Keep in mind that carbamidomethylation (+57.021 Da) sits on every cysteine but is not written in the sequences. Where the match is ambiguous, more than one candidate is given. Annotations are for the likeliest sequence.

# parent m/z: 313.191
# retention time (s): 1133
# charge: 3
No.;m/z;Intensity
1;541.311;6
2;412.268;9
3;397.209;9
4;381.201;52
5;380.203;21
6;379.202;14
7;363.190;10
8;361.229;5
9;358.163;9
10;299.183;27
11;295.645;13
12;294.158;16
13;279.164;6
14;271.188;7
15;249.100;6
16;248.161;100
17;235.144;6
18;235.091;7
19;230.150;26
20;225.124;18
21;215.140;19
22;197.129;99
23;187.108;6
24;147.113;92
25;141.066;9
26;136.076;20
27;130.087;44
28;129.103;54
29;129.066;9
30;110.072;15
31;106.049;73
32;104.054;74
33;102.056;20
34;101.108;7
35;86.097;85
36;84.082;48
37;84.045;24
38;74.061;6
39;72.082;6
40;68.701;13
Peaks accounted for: 147.113: y1 +K | 74.061: y1^2 | 299.183: b3 +RAA | 412.268: b4 +I | 541.311: b5 +E | 129.103: y1-H2O | 130.087: y1-NH3 | 271.188: a3 | 84.045: imm. E-H2O | 84.082: imm. K-NH3 | 86.097: imm. L/I | 101.108: imm. K | 102.056: imm. E | 110.072: imm. H
Interpretation: RAAIEHIK
Probability: 95%
Elemental formula: C41H72N14O11
Calculated monoisotopic mass: 936.5505 Da
Backbone bonds with an ion: 4 of 7
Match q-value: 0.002
Source protein: Apolipoprotein C-I (Apoc1, P34928)
Organism: Mus musculus
Order not fixed by the main ion series: R1-A3, H6-I7

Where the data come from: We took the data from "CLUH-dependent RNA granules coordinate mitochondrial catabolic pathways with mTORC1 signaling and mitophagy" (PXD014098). The sample under study is from Mus musculus. Sample conditions: material: primary hepatocytes; genotype: liver-specific Cluh knockout. The proteins were cleaved with trypsin. The fragmentation method was HCD, and the measurements were made on Q Exactive.